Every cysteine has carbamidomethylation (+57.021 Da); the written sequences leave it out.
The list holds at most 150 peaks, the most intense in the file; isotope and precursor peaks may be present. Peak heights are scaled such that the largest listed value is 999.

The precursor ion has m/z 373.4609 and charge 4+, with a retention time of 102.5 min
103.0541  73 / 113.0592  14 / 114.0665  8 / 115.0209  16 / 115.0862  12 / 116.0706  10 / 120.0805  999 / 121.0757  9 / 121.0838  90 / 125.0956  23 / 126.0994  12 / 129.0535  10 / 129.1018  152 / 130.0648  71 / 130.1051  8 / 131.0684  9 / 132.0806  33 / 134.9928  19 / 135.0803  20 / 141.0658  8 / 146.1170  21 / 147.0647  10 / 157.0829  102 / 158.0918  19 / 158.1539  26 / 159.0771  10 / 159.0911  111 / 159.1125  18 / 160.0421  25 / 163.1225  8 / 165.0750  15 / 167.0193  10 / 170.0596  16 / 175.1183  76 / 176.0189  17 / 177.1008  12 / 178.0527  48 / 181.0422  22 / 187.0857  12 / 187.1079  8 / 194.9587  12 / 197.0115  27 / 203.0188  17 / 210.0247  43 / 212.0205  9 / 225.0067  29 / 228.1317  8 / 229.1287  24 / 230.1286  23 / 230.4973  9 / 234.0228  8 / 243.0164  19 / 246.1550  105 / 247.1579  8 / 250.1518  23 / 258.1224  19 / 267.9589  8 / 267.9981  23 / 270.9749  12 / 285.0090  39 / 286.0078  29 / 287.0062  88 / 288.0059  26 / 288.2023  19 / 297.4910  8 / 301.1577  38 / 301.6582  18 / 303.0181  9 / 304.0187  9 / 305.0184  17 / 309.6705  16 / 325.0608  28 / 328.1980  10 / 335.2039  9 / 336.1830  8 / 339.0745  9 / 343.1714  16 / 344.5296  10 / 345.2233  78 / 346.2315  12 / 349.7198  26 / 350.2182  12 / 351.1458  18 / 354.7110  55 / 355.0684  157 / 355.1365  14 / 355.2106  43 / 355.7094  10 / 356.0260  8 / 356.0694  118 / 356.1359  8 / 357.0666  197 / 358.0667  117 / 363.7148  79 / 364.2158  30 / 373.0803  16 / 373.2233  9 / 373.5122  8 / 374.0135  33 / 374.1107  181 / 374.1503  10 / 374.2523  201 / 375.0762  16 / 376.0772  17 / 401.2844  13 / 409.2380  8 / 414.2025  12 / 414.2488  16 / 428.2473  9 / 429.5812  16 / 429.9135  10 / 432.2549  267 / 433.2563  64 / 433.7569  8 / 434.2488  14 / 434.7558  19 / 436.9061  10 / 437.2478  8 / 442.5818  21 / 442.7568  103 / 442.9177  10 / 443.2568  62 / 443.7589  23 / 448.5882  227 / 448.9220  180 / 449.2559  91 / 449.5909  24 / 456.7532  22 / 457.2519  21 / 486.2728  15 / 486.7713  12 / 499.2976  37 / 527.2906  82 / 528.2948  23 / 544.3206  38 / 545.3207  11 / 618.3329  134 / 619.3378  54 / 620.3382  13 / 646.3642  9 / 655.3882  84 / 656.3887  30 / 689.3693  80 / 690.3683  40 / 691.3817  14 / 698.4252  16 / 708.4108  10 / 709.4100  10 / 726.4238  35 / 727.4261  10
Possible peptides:
  FGERALKAWSVAR - secure, 99%
Elemental formula: C68H107N21O17 | Monoisotopic mass: 1489.8154 Da | Protein's organism: Bos taurus
Interpreted peaks: 175.1183 [y1], 246.1550 [y2], 345.2233 [y3], 432.2549 [y4], 618.3329 [y5], 309.6705 [y5++], 689.3693 [y6], 409.2380 [y7++], 429.5812 [y11+++], 448.5882 [y12+++], 437.2478 [b8++], 158.0918 [y1-NH3], 229.1287 [y2-NH3], 328.1980 [y3-NH3], 414.2488 [y4-H2O], 301.1577 [y5-NH3++], 336.1830 [y6-H2O++], 187.0857 [b2-H2O], 428.2473 [b8-H2O++], 177.1008 [a2], 159.1125 [int(SV-CO)], 187.1079 [int(SV)], 230.1286 [int(AW-CO)], 258.1224 [int(AW)], 343.1714 [int(GER)], 499.2976 [int(LKAW)], 120.0805 [Imm-F], 159.0911 [Imm-W], 121.0838 [Imm-F 13C], 247.1579 [y2 13C], 301.6582 [y5-NH3++ 13C], 429.9135 [y11+++ 13C], 433.2563 [y4 13C], 448.9220 [y12+++ 13C], 449.2559 [y12+++ 13C2], 449.5909 [y12+++ 13C3], 619.3378 [y5 13C], 620.3382 [y5 13C2], 690.3683 [y6 13C]

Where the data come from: The study covers Homo sapiens and Mus musculus. Proteins were subjected to digestion with trypsin. Data acquired on Q Exactive.